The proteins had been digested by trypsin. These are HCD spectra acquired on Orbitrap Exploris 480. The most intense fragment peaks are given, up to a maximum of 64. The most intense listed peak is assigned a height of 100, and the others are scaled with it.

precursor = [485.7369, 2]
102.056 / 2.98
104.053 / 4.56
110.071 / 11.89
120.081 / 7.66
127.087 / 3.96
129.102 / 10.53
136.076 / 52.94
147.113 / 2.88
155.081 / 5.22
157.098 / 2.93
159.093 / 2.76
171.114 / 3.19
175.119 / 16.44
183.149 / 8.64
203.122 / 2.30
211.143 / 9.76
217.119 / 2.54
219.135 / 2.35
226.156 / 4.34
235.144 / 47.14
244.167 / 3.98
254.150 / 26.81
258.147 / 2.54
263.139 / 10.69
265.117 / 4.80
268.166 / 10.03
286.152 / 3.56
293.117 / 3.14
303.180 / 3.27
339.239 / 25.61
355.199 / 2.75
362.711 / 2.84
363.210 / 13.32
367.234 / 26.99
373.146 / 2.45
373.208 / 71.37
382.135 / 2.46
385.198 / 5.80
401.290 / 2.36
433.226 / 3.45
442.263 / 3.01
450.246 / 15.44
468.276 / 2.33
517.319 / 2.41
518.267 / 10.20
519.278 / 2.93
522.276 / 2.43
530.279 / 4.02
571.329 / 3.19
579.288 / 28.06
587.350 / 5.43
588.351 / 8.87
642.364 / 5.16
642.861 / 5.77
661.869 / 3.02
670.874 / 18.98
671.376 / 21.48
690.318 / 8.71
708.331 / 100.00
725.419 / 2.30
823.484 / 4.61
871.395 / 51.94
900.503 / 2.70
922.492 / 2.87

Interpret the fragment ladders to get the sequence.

The precursor ion (m/z 485.7369, charge 2+) has a neutral mass of 969.459 Da.

y series from the C-terminal end, starting value H2O + H+ (19.018):
y1 175.119: +156.101 = R
y2 303.180: +128.061 = Q
y3 450.246: +147.066 = F
y4 579.288: +129.042 = E
y5 708.331: +129.043 = E
y6 871.395: +163.064 = Y
Spacing between the final y ion and MH+: 99.07 = V

Answer: the peptide is VYEEFQR, with calculated mass 969.456 Da.

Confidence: near certain, 99%
Explained peaks:
ion	m/z
imm(E)	102.06
imm(F)	120.08
imm(Y)	136.08
y1	175.12
a2	235.14
b2	263.14
y2-NH3	286.15
y2	303.18
y3	450.25
y4	579.29
y5-H2O	690.32
y5	708.33
y6	871.40